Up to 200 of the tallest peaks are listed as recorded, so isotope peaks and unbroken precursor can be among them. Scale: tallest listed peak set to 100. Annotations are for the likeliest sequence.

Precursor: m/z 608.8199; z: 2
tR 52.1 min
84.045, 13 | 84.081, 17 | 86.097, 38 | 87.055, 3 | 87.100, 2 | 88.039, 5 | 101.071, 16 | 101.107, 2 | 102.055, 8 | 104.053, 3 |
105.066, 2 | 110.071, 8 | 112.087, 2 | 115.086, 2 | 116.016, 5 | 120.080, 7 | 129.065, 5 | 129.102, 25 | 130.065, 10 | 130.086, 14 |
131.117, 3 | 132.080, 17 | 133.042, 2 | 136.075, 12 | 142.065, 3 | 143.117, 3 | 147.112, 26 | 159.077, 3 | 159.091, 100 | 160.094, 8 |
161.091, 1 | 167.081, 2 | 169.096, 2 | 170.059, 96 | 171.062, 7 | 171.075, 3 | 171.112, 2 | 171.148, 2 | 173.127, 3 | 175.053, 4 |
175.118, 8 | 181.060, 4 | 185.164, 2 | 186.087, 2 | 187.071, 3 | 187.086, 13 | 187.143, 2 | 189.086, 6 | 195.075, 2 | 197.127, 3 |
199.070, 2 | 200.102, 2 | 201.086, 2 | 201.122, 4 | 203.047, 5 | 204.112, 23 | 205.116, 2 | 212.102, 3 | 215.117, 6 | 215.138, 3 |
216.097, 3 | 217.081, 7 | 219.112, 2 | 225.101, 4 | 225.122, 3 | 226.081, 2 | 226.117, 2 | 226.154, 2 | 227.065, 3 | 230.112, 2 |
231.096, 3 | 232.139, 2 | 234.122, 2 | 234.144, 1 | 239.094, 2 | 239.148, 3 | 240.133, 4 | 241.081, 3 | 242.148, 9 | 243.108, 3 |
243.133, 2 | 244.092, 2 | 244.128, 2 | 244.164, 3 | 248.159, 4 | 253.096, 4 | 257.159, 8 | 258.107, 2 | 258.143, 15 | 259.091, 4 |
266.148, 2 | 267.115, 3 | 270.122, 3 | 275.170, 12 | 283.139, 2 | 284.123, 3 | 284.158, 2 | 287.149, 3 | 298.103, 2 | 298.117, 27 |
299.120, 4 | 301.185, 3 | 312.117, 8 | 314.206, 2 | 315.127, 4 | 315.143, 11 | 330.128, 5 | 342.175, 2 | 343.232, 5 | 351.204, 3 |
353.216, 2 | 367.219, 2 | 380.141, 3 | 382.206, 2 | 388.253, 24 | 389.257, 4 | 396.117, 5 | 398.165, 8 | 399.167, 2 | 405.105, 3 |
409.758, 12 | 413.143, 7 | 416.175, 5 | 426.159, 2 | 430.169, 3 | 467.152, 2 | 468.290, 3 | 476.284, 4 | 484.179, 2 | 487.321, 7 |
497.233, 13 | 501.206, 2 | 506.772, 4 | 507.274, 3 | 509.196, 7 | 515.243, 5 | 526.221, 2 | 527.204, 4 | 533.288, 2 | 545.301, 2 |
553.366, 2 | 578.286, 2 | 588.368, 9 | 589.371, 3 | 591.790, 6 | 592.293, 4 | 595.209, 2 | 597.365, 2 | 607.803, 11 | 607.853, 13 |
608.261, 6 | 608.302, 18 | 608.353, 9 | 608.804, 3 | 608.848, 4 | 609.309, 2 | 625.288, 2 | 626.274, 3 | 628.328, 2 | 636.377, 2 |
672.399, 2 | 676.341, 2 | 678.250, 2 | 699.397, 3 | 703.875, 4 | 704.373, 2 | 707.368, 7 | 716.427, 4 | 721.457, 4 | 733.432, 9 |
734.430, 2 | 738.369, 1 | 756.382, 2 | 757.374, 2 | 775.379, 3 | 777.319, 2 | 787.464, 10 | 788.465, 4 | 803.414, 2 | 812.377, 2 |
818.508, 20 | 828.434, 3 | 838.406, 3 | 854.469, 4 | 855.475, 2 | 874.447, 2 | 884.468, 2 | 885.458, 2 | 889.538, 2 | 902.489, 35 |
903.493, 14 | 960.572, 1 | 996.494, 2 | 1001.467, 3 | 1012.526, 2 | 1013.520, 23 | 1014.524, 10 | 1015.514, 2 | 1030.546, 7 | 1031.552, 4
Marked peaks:
y1+ 147.112
y2+ 275.170
y3+ 388.253
y4+ 487.321
y5+ 588.368
y6+ 716.427
y7+ 787.464
y8+ 902.489
y9+ 1030.546
b2+ 315.143
b3+ 430.169
b4+ 501.206
y1-H2O+ 129.102
y1-NH3+ 130.086
y2-H2O+ 257.159
y2-NH3+ 258.143
y6-NH3+ 699.397
y8-NH3+ 885.458
y9-NH3+ 1013.520
y9-H2O++ 506.772
b2-NH3+ 298.117
b3-NH3+ 413.143
b4-NH3+ 484.179
a2+ 287.149
internal TVL 314.206
internal QDA 315.127
internal DAQT 416.175
Imm-Q-NH3 84.045
Imm-K-NH3 84.081
Imm-L/I 86.097
Imm-D 88.039
Imm-Q 101.071
Imm-K 101.107
Imm-W 159.091
Imm-L/I isotope 87.100
Imm-W isotope 160.094
b2-NH3+ isotope 299.120
y3+ isotope 389.257
y9-H2O++ isotope 507.274
y5+ isotope 589.371
y7+ isotope 788.465
y8+ isotope 903.493
y9-NH3+ isotope 1014.524
y9+ isotope 1031.552
Proposed peptides:
* WQDAQTVLQK | 99%
Molecular formula: C54H85N15O17
Intensity explained: 43%
Bond coverage: 9 of 9
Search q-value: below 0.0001
Protein match: Sorting nexin-1 (SNX1, A0A671VPE9)
Taxon: Sparus aurata
Residues whose order the peaks leave open: none

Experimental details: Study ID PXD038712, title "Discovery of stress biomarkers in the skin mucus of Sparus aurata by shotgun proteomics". Biological source: Sparus aurata. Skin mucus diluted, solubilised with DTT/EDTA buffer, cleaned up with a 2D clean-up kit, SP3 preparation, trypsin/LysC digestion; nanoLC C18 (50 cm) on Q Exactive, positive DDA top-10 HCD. Conditions of this sample: material: skin mucus; treatment: hypoxia. The proteins were cleaved with trypsin. Instrument: Q Exactive.